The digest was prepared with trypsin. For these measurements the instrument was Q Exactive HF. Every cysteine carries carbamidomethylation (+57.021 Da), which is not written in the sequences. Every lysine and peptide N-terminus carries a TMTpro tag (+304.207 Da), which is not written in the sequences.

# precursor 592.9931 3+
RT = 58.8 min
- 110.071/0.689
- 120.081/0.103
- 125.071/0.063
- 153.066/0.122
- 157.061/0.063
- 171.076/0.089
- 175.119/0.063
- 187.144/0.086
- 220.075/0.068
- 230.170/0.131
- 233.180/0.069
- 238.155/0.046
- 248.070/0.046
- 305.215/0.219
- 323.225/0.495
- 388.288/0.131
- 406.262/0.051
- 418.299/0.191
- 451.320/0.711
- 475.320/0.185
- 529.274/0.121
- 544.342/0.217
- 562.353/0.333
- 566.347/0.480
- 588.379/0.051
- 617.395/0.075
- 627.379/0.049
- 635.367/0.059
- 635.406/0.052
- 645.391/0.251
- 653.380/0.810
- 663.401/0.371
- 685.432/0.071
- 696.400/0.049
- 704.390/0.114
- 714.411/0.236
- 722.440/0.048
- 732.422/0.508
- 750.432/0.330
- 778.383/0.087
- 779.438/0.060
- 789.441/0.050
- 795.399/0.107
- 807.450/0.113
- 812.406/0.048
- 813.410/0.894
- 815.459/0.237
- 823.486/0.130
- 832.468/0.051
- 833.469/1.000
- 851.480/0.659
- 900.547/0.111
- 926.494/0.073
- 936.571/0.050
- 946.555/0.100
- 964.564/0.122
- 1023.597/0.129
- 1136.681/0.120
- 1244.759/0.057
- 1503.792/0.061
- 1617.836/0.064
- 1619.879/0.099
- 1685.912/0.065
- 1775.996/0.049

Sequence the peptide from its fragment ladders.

The neutral mass calculated from the precursor m/z 592.9931 and charge 3+ is 1775.957 Da.

Beginning at water plus a proton (19.018), read the y ions from the C-terminus:
y1 451.320: +432.302 = K(+304.21)
y2 566.347: +115.027 = D
y3 653.380: +87.033 = S
y4 813.410: +160.030 = C(+57.02)
y5 926.494: +113.084 = L/I
Difference between MH+ and the last y ion: 850.47 = a stretch of undetermined residues

b ladder as read from the N-terminus, with a proton (1.007) as the base:
b1 418.299: +417.292 = L/I with the terminal +304.21
b2 475.320: +57.021 = G
b3 562.353: +87.033 = S
b4 663.401: +101.048 = T
b5 750.432: +87.031 = S
b6 851.480: +101.048 = T
b7 964.564: +113.084 = L/I

Result: LGSTSTICSDK, 1775.958 Da (calculated). Telling L from I takes more than these masses.

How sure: 99%
Peak identities: 220.075: int. CS-CO, 248.070: int. CS, 305.215: whole tag, 418.299: b1+, 451.320: y1+, 475.320: b2+, 544.342: b3-H2O+, 562.353: b3+, 566.347: y2+, 635.367: y3-H2O+, 635.406: a4+, 645.391: b4-H2O+, 653.380: y3+, 663.401: b4+, 722.440: a5+, 732.422: b5-H2O+, 750.432: b5+, 795.399: y4-H2O+, 813.410: y4+, 823.486: a6+, 833.469: b6-H2O+, 851.480: b6+, 926.494: y5+, 936.571: a7+, 946.555: b7-H2O+, 964.564: b7+